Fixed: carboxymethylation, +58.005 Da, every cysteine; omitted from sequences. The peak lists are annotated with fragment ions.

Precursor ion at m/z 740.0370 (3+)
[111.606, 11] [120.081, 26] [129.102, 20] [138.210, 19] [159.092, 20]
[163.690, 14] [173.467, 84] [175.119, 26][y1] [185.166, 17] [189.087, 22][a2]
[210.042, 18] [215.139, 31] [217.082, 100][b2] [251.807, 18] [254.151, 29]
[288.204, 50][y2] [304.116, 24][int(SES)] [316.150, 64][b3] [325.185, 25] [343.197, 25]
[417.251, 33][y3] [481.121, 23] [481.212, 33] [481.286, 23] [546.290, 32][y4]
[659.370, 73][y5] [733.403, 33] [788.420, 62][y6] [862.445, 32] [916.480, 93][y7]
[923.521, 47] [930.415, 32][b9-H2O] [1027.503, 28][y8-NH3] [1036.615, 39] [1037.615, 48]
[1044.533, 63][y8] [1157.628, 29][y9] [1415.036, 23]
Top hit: SEVLSESSELLQQELEELR
Confidence: 90%
Modified residues: none
Intensity explained: 53%
Backbone bonds with an ion: 11 of 18
Protein: Thyroid receptor-interacting protein 11 (TRIP11, Q15643)
Organism: Homo sapiens
Measured neutral mass: 2217.089 Da

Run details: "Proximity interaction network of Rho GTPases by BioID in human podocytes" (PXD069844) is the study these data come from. Species sampled: Homo sapiens. Sample conditions: material: immortalized podocytes, streptavidin pulldown. Protease for the digest: trypsin. Mass spectrometer: Orbitrap Fusion.